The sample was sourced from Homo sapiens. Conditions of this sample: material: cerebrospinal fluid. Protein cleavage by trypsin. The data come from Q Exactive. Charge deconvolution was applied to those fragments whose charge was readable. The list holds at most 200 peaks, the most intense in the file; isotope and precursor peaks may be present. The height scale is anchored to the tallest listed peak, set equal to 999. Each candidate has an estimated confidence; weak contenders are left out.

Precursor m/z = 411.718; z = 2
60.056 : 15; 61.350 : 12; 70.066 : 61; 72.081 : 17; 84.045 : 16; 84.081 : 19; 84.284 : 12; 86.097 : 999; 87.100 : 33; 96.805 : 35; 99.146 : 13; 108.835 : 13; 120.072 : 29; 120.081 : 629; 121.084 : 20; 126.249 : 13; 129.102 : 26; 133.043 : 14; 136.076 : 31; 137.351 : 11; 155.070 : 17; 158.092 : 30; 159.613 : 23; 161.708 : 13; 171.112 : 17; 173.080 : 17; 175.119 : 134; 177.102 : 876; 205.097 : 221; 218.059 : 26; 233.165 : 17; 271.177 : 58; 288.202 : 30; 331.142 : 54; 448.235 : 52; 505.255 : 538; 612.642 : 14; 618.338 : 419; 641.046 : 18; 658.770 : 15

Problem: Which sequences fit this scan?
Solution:
- GFLGC[+57.0215]IR: 99%

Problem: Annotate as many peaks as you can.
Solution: 175.119: y1 | 288.202: y2 | 448.235: y3 | 505.255: y4 | 618.338: y5 | 205.097: b2 | 158.092: y1-NH3 | 271.177: y2-NH3 | 177.102: a2 | 171.112: internal-LG | 218.059: internal-GC[+57.0215] | 331.142: internal-LGC[+57.0215] | 86.097: L/I immonium | 120.081: F immonium | 133.043: C(cam) immonium | 87.100: L/I immonium isotope | 121.084: F immonium isotope

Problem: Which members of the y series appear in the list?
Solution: y1, y2, y3, y4 and y5.

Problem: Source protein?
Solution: Contactin-associated protein-like 3B (CNTNAP3B, Q96NU0), residues 927 to 933; the same sequence is also encoded elsewhere (other genes: 4).

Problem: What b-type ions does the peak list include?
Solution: b2.